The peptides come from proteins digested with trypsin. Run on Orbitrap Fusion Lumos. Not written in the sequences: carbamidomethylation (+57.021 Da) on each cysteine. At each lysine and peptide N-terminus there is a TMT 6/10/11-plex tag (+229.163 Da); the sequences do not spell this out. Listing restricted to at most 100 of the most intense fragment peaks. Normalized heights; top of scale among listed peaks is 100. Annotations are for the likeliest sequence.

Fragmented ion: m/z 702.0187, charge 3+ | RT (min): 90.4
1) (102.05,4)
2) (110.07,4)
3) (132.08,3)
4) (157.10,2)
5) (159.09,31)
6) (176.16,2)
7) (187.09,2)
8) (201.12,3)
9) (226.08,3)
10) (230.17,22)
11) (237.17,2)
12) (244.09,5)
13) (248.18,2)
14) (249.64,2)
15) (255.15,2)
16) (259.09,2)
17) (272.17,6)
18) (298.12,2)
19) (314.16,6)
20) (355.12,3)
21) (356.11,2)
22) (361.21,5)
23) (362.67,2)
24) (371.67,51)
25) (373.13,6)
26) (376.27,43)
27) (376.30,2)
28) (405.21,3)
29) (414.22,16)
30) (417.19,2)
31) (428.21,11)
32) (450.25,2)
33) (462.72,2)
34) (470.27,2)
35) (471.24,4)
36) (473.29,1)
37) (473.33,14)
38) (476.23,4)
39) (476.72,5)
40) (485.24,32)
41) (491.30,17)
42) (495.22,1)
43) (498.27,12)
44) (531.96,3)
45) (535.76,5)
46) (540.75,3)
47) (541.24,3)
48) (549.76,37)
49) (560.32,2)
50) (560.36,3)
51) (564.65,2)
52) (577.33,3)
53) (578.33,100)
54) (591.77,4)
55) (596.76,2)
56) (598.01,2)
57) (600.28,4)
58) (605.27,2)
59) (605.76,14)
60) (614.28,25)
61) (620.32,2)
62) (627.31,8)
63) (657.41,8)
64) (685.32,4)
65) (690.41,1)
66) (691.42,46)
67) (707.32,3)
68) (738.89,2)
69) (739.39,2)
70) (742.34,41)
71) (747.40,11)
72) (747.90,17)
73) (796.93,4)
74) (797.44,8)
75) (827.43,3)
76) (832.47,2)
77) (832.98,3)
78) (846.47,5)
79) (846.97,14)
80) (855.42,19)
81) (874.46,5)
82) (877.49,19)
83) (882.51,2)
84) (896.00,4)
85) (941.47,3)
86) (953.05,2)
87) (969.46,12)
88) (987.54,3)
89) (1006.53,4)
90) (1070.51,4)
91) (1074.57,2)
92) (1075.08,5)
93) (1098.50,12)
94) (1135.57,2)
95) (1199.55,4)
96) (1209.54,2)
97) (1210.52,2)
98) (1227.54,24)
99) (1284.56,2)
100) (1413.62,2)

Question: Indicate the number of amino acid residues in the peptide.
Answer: It contains 13 residues.

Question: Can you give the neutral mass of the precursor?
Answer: 2103.034 Da, found by subtracting 1.00728 from the m/z and multiplying the difference by 3.

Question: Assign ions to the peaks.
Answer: 376.27 (y1), 491.30 (y2), 578.33 (y3), 691.42 (y4), 877.49 (y5), 1006.53 (y6), 1135.57 (y7), 361.21 (b1), 498.27 (b2), 249.64 (b2++), 627.31 (b3), 314.16 (b3++), 742.34 (b4), 371.67 (b4++), 855.42 (b5), 428.21 (b5++), 969.46 (b6), 485.24 (b6++), 1098.50 (b7), 549.76 (b7++), 1227.54 (b8), 614.28 (b8++), 1413.62 (b9), 707.32 (b9++), 473.29 (y2-H2O), 560.32 (y3-H2O), 362.67 (b4-H2O++), 476.23 (b6-H2O++), 476.72 (b6-NH3++), 540.75 (b7-H2O++), 541.24 (b7-NH3++), 1209.54 (b8-H2O), 1210.52 (b8-NH3), 605.27 (b8-H2O++), 605.76 (b8-NH3++), 470.27 (a2), 827.43 (a5), 941.47 (a6), 1070.51 (a7), 1199.55 (a8), 201.12 (int IS), 226.08 (int NE-H2O), 244.09 (int NE), 259.09 (int EE), 355.12 (int NEE-H2O), 373.13 (int NEE), 495.22 (int HEDI), 102.05 (Imm-E), 110.07 (Imm-H), 159.09 (Imm-W), 230.17 (whole tag)

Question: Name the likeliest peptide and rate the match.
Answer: MHEDINEEWISDK
P(correct): 0.99

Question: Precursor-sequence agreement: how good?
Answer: The m/z calculates to 702.0189, so the error is -0.3 ppm.